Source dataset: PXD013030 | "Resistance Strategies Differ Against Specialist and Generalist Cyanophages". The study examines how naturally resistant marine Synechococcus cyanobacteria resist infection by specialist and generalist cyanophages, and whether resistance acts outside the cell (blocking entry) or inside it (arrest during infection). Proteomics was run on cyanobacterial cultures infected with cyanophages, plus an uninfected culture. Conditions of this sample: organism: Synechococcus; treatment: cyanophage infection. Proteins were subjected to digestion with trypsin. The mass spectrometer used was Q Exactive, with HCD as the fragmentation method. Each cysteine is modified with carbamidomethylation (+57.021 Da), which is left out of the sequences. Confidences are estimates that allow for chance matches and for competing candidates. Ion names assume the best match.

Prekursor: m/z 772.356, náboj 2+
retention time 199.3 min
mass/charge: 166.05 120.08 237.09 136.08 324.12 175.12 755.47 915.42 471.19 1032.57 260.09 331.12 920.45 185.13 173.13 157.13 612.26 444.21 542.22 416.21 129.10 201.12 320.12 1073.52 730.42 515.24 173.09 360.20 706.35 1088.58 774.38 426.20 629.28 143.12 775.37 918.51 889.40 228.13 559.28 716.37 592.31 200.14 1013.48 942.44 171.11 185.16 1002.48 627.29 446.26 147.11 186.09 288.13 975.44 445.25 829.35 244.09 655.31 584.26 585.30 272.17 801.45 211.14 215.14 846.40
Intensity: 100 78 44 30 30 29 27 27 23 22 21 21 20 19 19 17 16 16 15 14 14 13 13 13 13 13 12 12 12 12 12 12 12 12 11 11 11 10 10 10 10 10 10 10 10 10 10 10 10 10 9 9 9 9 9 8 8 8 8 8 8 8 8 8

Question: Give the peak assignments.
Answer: immonium F 120.08, immonium Y 136.08, int. AL-CO 157.13, y1 166.05, y2-CH4SO 173.09, int. AL 185.13, int. AN 186.09, y2 237.09, int. GDA 244.09, b3 260.09, y3 324.12, b4 331.12, a5 416.21, b5-H2O 426.20, b5 444.21, y4 471.19, b6 515.24, y5 542.22, int. PYLAF 592.31, b7-NH3 612.26, b7 629.28, y6 655.31, b9 889.40, y8 915.42, b10 1002.48, b11 1073.52

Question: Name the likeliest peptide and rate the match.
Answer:
1) SGDALANPYLAFSAM[Oxidation], secure

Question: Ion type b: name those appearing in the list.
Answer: b3, b4, b5, b6, b7, b9, b10 and b11.

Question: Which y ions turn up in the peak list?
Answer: y1, y2, y3, y4, y5, y6 and y8.

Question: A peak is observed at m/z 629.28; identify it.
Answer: It is b7 at m/z 629.28: the first 7 residues (SGDALAN), charge 1+.

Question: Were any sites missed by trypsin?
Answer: Missed sites: 0.